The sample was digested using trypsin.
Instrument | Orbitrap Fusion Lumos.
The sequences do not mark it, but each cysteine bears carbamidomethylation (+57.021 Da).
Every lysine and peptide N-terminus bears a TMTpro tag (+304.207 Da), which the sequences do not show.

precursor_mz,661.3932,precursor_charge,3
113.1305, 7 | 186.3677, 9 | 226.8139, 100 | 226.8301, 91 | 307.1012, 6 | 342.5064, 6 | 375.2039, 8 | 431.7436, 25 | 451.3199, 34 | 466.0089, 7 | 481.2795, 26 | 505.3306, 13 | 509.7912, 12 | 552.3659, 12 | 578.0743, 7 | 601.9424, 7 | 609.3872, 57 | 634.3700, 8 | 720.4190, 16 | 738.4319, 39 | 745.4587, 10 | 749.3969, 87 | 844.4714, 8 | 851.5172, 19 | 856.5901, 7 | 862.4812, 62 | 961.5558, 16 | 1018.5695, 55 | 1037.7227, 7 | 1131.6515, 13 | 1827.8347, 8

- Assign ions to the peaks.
  - 451.3199: y1
- 552.3659: y2
- 609.3872: y3
- 738.4319: y4
- 851.5172: y5
- 505.3306: b2
- 634.3700: b3
- 749.3969: b4
- 862.4812: b5
- 961.5558: b6
- 1018.5695: b7
- 1131.6515: b8
- 720.4190: y4-H2O
- 844.4714: b5-H2O

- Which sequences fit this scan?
  1) TVEN[+0.9840]IVGLIEGTK 0.99

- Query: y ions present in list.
  y1, y2, y3, y4 and y5.

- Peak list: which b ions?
  b2, b3, b4, b5, b6, b7 and b8.

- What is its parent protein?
  Peptidyl-prolyl cis-trans isomerase (ppiA, Q6MRB4), residues 67 to 79.

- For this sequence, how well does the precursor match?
  Since the calculated m/z is 661.3937, the error works out to -0.7 ppm.